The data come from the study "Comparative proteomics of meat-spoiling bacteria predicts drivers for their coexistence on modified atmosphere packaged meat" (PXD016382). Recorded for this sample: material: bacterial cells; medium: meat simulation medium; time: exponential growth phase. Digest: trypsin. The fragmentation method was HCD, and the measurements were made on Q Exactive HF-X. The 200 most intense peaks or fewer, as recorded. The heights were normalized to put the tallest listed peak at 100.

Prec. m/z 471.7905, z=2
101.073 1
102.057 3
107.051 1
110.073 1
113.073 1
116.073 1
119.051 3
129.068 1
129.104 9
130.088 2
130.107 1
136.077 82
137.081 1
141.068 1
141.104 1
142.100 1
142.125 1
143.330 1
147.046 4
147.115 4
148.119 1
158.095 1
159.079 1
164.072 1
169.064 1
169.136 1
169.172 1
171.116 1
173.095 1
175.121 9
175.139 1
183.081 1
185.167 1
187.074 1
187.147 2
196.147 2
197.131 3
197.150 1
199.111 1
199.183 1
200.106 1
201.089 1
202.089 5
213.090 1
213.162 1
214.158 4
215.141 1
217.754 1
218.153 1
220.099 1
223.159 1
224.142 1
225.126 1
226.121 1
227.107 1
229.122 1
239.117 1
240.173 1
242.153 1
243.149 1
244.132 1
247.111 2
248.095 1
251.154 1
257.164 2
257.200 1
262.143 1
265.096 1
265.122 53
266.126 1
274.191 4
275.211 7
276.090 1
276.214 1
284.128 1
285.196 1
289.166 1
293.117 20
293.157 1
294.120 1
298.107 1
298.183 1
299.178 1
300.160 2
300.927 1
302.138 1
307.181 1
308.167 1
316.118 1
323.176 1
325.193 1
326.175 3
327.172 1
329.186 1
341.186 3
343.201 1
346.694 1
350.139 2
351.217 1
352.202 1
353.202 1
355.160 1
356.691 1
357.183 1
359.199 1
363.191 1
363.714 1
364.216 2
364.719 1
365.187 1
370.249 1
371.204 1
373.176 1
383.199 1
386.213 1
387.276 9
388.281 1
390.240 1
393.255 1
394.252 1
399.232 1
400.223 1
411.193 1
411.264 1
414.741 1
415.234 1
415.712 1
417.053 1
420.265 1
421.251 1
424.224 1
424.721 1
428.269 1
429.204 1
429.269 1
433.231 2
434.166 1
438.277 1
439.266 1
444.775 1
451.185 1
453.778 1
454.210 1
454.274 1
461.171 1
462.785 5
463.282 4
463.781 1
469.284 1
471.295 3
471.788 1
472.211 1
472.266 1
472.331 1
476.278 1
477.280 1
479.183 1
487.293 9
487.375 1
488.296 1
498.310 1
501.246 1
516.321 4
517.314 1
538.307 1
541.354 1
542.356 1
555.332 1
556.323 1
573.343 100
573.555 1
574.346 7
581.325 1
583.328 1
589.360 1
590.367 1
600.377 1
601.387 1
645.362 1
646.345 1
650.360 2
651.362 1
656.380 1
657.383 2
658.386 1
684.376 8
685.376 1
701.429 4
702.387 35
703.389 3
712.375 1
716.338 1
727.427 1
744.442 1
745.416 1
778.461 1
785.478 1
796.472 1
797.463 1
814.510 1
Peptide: QLTLPDKK 0.90
Mods: none
Theoretical neutral mass: 941.5546 Da
Error: +12.6 ppm
Intensity explained: 13%
Bond coverage: 7 of 7
Observed mass: 941.566 Da
Order not fixed by the main ion series: none
Matched peaks: 147.12: y1, 275.21: y2, 390.24: y3, 487.29: y4, 600.38: y5, 701.43: y6, 351.22: y6^2, 814.51: y7, 242.15: b2, 343.20: b3, 796.47: b7, 129.10: y1-18, 130.09: y1-17, 257.20: y2-18, 469.28: y4-18, 224.14: b2-18, 225.13: b2-17, 325.19: b3-18, 326.18: b3-17, 438.28: b4-18, 650.36: b6-18, 778.46: b7-18, 101.07: a1, 214.16: a2, 462.79: prec-18^2, 471.79: prec^2, 130.11: y1-18 M+1, 148.12: y1 M+1, 276.21: y2 M+1, 488.30: y4 M+1, 651.36: b6-18 M+1
Likely co-fragmented peptide: LTHILTDK, charge 2, m/z 470.78; its peaks: 215.14: b2, 262.14: y2, 352.20: b3, 363.19: y3, 476.28: y4, 589.36: y5